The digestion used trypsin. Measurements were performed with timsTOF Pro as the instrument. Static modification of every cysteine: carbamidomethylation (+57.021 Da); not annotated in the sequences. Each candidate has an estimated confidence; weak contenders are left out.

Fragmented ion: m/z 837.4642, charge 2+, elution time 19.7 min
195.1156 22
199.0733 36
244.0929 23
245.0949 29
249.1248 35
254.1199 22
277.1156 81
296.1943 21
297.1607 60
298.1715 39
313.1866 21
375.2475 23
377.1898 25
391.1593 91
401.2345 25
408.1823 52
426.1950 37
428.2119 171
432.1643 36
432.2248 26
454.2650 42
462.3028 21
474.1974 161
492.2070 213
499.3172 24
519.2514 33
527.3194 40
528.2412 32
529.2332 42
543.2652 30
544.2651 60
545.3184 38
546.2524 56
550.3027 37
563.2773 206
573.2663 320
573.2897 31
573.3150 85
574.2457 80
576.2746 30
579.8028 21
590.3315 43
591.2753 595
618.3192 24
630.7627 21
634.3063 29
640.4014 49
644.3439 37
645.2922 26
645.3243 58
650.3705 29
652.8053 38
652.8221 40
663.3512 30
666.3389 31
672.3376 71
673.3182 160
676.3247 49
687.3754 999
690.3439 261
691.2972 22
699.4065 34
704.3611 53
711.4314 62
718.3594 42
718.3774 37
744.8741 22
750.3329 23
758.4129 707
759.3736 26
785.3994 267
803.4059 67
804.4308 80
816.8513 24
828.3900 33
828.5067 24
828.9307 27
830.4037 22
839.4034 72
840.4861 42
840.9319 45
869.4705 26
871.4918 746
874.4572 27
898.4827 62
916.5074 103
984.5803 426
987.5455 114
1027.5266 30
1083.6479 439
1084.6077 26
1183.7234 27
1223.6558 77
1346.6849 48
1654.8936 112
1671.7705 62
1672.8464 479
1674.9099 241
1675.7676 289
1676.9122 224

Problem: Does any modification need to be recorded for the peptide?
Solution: No, none to report.

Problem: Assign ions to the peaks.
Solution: y7 (687.3754); y9 (871.4918); y8 (758.4129); b5 (591.2753); y11 (1083.6479); y10 (984.5803); b5-H2O (573.2663); b6 (690.3439); b4 (492.2070); a5 (563.2773); b4-H2O (474.1974); b6-NH3 (673.3182); b9 (987.5455); b8 (916.5074); b3 (391.1593); b2 (277.1156); b5-NH3 (574.2457); b6-H2O (672.3376); a2 (249.1248); y14++ (699.4065); b10 (1084.6077); EN internal (244.0929)

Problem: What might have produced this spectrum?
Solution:
* FENTVVILAPGASVTR 99%

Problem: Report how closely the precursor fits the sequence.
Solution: Error -0.6 ppm vs. calculated m/z 837.4647.